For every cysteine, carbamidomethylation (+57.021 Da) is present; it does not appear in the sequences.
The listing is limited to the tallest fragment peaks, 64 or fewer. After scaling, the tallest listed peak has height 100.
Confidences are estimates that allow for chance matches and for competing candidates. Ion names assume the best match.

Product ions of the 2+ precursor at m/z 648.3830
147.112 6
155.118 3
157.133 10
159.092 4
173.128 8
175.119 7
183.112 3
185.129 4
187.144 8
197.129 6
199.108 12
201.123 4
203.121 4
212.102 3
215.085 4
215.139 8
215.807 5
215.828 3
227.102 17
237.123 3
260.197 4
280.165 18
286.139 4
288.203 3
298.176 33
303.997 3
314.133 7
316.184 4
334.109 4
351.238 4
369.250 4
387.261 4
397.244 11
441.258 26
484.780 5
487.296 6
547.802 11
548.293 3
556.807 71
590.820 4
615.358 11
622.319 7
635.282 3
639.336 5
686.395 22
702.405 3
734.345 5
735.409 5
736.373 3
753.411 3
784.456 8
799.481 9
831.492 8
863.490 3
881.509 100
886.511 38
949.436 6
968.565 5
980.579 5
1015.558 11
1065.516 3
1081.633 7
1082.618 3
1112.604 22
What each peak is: {"y1": 147.11, "a2": 187.14, "b2-H2O": 197.13, "b2": 215.14, "y2": 260.20, "b3-H2O": 298.18, "b3": 316.18, "b4-H2O": 397.24, "y8 2+": 441.26, "int(PPNIAE)": 622.32, "y7": 784.46, "y8": 881.51, "y9": 980.58, "y10": 1081.63}
Possible sequences:
1. LTTVPPNIAELK (0.99)
Modifications: none
Formula: C59H102N14O18
Calculated mass: 1294.7497 Da
Intensity explained: 36%
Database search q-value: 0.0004
Source protein: Ras suppressor protein 1 (RSU1, Q5E9C0)
Species: Bos taurus
Precursor neutral mass: 1294.751 Da
Residues whose order the peaks leave open: L1-T2, P6-E10
Probable second peptide in the scan: ALPESLAQQALR [z=2] - y1 175.12, b2 185.13, y2 288.20, y4 487.30, y5 615.36, y6 686.40, y7 799.48, y8 886.51, y9 1015.56, y10 1112.60

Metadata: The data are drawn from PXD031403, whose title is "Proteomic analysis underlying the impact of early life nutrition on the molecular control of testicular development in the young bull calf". The sample was taken from Bos taurus. Sample details: material: testes parenchyma. Digested with trypsin. The mass spectrometer used was Q Exactive, with HCD as the fragmentation method.